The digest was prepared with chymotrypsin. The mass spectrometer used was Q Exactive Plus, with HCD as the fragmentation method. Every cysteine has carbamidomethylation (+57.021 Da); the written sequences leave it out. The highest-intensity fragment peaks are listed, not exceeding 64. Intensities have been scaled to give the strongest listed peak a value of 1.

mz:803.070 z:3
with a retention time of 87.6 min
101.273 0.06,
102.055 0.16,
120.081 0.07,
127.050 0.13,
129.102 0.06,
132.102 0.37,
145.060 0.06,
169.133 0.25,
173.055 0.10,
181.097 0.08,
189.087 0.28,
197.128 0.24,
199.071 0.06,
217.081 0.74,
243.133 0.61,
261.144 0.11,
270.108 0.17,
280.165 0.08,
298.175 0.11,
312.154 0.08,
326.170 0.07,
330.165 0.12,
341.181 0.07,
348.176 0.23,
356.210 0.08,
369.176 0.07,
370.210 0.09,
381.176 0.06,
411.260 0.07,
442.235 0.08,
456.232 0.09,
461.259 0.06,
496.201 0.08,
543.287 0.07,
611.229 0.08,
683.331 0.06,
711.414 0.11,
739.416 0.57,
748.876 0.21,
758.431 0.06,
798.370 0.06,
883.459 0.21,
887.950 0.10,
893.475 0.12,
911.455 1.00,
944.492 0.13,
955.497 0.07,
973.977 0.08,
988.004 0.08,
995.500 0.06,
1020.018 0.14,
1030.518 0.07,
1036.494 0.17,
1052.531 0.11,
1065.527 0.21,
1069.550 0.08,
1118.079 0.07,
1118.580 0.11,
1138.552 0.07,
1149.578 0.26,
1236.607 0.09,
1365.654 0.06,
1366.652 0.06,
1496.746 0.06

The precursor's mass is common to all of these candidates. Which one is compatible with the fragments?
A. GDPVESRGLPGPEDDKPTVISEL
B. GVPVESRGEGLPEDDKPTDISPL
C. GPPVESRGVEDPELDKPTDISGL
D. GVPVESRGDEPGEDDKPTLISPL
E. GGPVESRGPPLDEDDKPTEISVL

GDPVESRGLPGPEDDKPTVISEL, labeled A. b and y ions matched: 21 for A, 6 for B, 2 for C, 2 for D and 3 for E.

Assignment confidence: 99%
Matched peaks:
911.455	b_9
217.081	ES internal
243.133	y_2-18
132.102	y_1
189.087	ES-28 internal
169.133	PV-28 internal
197.128	PV internal
348.176	y_3
883.459	a_9
1065.527	b_11
748.876	y_14^2
270.108	b_3
102.055	imm(E)
1020.018	y_19^2
330.165	y_3-18
261.144	y_2
298.175	PTV internal
1118.580	y_21^2 isotope
173.055	b_2
456.232	b_9^2
312.154	DPV internal
280.165	PTV-18 internal
973.977	b_19^2
611.229	PGPEDD internal
496.201	PGPED internal
1069.550	y_20^2
1030.518	b_20^2
411.260	PTVI internal
1138.552	b_22^2
341.181	a_4
1118.079	y_21^2
326.170	PVE internal
369.176	b_4
955.497	y_18^2
461.259	y_4
1496.746	y_14
798.370	b_8
381.176	PGPE internal
145.060	a_2
199.071	ES-18 internal
758.431	y_7